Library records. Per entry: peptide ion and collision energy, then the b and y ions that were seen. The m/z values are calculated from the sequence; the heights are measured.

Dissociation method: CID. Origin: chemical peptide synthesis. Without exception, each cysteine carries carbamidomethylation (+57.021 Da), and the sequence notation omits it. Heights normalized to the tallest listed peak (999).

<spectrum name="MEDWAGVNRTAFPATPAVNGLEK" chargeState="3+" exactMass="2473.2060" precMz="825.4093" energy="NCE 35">
<mass>261.090 276.155 330.190 376.117 389.239 414.235 446.261 464.759 500.277 530.237 548.803 560.304 562.197 616.280 622.338 633.234 657.856 659.372 689.814 690.255 708.380 730.409 738.340 786.431 789.324 827.462 843.452 872.909 892.986 903.367 908.428 921.497 928.510 957.016 957.962 999.547 1043.494 1050.055 1059.468 1096.600 1100.036 1107.569 1160.515 1164.557 1172.090 1231.552 1243.668 1314.705 1378.621 1415.753 1475.674 1647.758</mass>
<relInt>13 14 5 36 19 80 42 46 24 25 230 60 37 136 338 84 61 101 460 460 46 999 92 86 480 3 203 39 34 28 36 315 113 235 122 72 32 95 28 451 40 130 21 61 26 138 117 11 227 2 7 12</relInt>
<label>"b(2)" "y(2)" "y(6)++" "b(3)" "y(3)" "y(8)++" "y(4)" "y(9)++" "y(10)++" "b(9)++" "y(11)++" "y(5)" "b(4)" "b(11)++" "y(12)++" "b(5)" "y(13)++" "y(6)" "b(12)++" "b(6)" "y(14)++" "y(7)" "b(13)++" "y(15)++" "b(7)" "y(8)" "y(16)++" "b(16)++" "y(17)++" "b(8)" "b(17)++" "y(18)++" "y(9)" "y(19)++" "b(18)++" "y(10)" "b(20)++" "y(20)++" "b(9)" "y(11)" "b(21)++" "y(21)++" "b(10)" "b(22)++" "y(22)++" "b(11)" "y(12)" "y(13)" "b(12)" "y(14)" "b(13)" "b(15)"</label>
</spectrum>

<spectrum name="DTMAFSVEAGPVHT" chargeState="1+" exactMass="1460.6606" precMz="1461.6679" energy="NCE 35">
<mass>419.159 453.246 510.267 566.228 581.304 653.260 710.347 752.328 809.415 881.371 896.447 952.408 1009.430 1043.516 1106.482 1114.553 1205.551 1245.593 1342.610 1346.641</mass>
<relInt>21 381 896 116 999 90 664 91 264 144 416 160 165 308 33 126 87 113 734 380</relInt>
<label>"b(4)" "y(4)" "y(5)" "b(5)" "y(6)" "b(6)" "y(7)" "b(7)" "y(8)" "b(8)" "y(9)" "b(9)" "b(10)" "y(10)" "b(11)" "y(11)" "b(12)" "y(12)" "b(13)" "y(13)"</label>
</spectrum>

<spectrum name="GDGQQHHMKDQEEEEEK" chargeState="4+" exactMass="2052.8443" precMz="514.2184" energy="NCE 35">
<mass>147.113 173.056 203.103 230.077 254.109 276.155 297.789 312.130 332.145 340.487 358.136 378.830 380.660 388.507 396.667 405.198 421.516 446.180 460.696 464.530 477.873 486.194 507.544 523.560 534.241 550.558 567.741 582.257 593.573 608.932 623.253 627.939 631.770 636.587 647.777 663.283 666.282 696.292 716.306 760.813 784.836 792.326 825.334 848.865 889.855 891.353 920.384 941.405 1019.448 1035.411 1134.474 1163.506 1294.547</mass>
<relInt>5 33 1 5 1 121 2 1 6 21 7 4 6 9 1 21 4 5 22 22 52 15 131 36 65 31 19 98 170 24 41 999 23 22 39 62 42 14 37 21 11 16 36 10 12 1 4 1 1 6 1 1 1</relInt>
<label>"y(1)" "b(2)" "y(3)++" "b(3)" "b(7)+++" "y(2)" "b(8)+++" "b(6)++" "y(5)++" "b(9)+++" "b(4)" "b(10)+++" "b(7)++" "y(9)+++" "y(6)++" "y(3)" "b(11)+++" "b(8)++" "y(7)++" "b(12)+++" "y(11)+++" "b(5)" "b(13)+++" "y(12)+++" "y(4)" "b(14)+++" "b(10)++" "y(9)++" "b(15)+++" "y(14)+++" "b(6)" "y(15)+++" "b(11)++" "b(16)+++" "y(10)++" "y(5)" "y(16)+++" "b(12)++" "y(11)++" "b(13)++" "y(12)++" "y(6)" "b(14)++" "y(13)++" "b(15)++" "b(8)" "y(7)" "y(15)++" "b(9)" "y(8)" "b(10)" "y(9)" "y(10)"</label>
</spectrum>

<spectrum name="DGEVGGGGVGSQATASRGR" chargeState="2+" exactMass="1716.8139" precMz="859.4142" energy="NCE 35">
<mass>302.098 388.242 401.167 458.188 467.247 475.274 495.757 515.210 545.292 546.311 572.231 573.802 602.313 629.253 647.358 659.335 708.869 718.395 728.321 772.358 773.390 785.342 801.901 846.454 872.374 933.486 990.508 1000.433 1071.470 1089.576 1172.518 1203.619 1243.555 1260.640 1317.662 1330.587 1486.688 1543.710</mass>
<relInt>6 3 3 9 2 2 4 1 3 3 2 6 9 7 8 19 159 5 5 4 12 5 999 5 1 4 7 1 2 1 1 1 13 3 3 1 5 6</relInt>
<label>"b(3)" "y(3)" "b(4)" "b(5)" "y(9)++" "y(4)" "y(10)++" "b(6)" "y(11)++" "y(5)" "b(7)" "y(12)++" "y(13)++" "b(8)" "y(6)" "y(15)++" "y(16)++" "y(7)" "b(9)" "b(18)++" "y(17)++" "b(10)" "y(18)++" "y(8)" "b(11)" "y(9)" "y(10)" "b(12)" "b(13)" "y(11)" "b(14)" "y(13)" "b(15)" "y(14)" "y(15)" "b(16)" "b(17)" "b(18)"</label>
</spectrum>

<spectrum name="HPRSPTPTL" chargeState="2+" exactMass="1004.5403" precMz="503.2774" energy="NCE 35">
<mass>233.150 235.119 288.156 330.202 338.680 386.222 387.206 391.220 431.250 434.748 437.730 478.252 528.303 575.305 615.335 676.353 771.436 773.405 868.489 874.453</mass>
<relInt>36 130 2 375 12 1 36 11 15 569 507 19 16 5 54 212 151 2 999 13</relInt>
<label>"y(2)" "b(2)" "b(5)++" "y(3)" "b(6)++" "y(7)++" "b(7)++" "b(3)" "y(4)" "y(8)++" "b(8)++" "b(4)" "y(5)" "b(5)" "y(6)" "b(6)" "y(7)" "b(7)" "y(8)" "b(8)"</label>
</spectrum>

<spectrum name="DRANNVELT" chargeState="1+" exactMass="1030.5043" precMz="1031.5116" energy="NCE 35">
<mass>343.172 362.192 457.215 461.261 571.258 575.304 670.327 689.346 760.384 799.369 912.453 916.485</mass>
<relInt>7 1 14 2 30 2 29 1 4 424 200 999</relInt>
<label>"b(3)" "y(3)" "b(4)" "y(4)" "b(5)" "y(5)" "b(6)" "y(6)" "y(7)" "b(7)" "b(8)" "y(8)"</label>
</spectrum>

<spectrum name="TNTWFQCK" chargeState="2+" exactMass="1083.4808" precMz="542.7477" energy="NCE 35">
<mass>216.098 291.639 307.143 317.146 384.679 435.202 435.202 492.224 503.225 582.270 650.293 768.350 778.352 869.397 938.383 983.440</mass>
<relInt>420 1 170 185 14 317 317 61 166 689 73 579 54 999 50 12</relInt>
<label>"b(2)" "y(4)++" "y(2)" "b(3)" "y(5)++" "y(3)" "y(6)++" "y(7)++" "b(4)" "y(4)" "b(5)" "y(5)" "b(6)" "y(6)" "b(7)" "y(7)"</label>
</spectrum>

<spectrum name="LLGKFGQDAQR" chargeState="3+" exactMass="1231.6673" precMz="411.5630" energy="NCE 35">
<mass>175.119 206.650 227.175 245.124 284.197 303.178 309.154 337.664 372.724 374.215 430.237 465.756 475.246 489.242 503.757 529.785 560.299 616.382 617.300 674.322 744.440 821.390 930.504</mass>
<relInt>3 1 159 1 1 7 3 2 5 17 3 2 5 21 999 1 267 1 4 4 1 7 1</relInt>
<label>"y(1)" "b(4)++" "b(2)" "y(4)++" "b(3)" "y(2)" "y(5)++" "y(6)++" "b(7)++" "y(3)" "b(8)++" "b(9)++" "y(8)++" "y(4)" "y(9)++" "b(10)++" "y(10)++" "b(6)" "y(5)" "y(6)" "b(7)" "y(7)" "b(9)"</label>
</spectrum>

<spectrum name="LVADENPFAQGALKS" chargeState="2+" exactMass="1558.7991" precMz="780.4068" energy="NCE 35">
<mass>234.145 284.197 347.229 399.224 411.229 418.266 459.756 475.287 516.777 528.266 581.299 603.346 638.812 642.309 674.331 674.383 723.865 727.886 739.362 821.452 886.430 918.504 957.468 1032.547 1085.526 1142.548 1161.590 1213.585 1276.617 1326.669 1347.654 1446.722 1454.764</mass>
<relInt>62 28 78 60 32 37 12 321 5 81 8 190 10 252 598 598 50 49 22 65 105 999 178 415 254 50 167 235 177 627 304 2 1</relInt>
<label>"y(2)" "b(3)" "y(3)" "b(4)" "y(8)++" "y(4)" "y(9)++" "y(5)" "y(10)++" "b(5)" "y(11)++" "y(6)" "y(12)++" "b(6)" "y(13)++" "y(7)" "y(14)++" "b(14)++" "b(7)" "y(8)" "b(8)" "y(9)" "b(9)" "y(10)" "b(10)" "b(11)" "y(11)" "b(12)" "y(12)" "b(13)" "y(13)" "y(14)" "b(14)"</label>
</spectrum>

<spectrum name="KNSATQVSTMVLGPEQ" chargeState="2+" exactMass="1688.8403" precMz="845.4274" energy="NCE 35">
<mass>243.145 276.119 330.177 373.172 401.214 408.714 430.193 459.238 502.262 543.277 574.292 630.321 642.346 659.345 707.872 729.389 772.393 773.386 816.421 874.434 917.469 961.466 1048.509 1060.534 1147.578 1188.593 1260.662 1289.641 1317.683 1360.678 1414.736 1447.710 1543.778 1561.753</mass>
<relInt>6 8 9 234 28 2 525 7 51 602 11 94 302 36 33 611 447 134 222 96 114 439 301 90 780 115 999 35 345 9 16 29 82 8</relInt>
<label>"b(2)" "y(2)" "b(3)" "y(3)" "b(4)" "b(8)++" "y(4)" "b(9)++" "b(5)" "y(5)" "b(11)++" "b(6)" "y(6)" "b(13)++" "b(14)++" "b(7)" "b(15)++" "y(7)" "b(8)" "y(8)" "b(9)" "y(9)" "b(10)" "y(10)" "b(11)" "y(11)" "b(12)" "y(12)" "b(13)" "y(13)" "b(14)" "y(14)" "b(15)" "y(15)"</label>
</spectrum>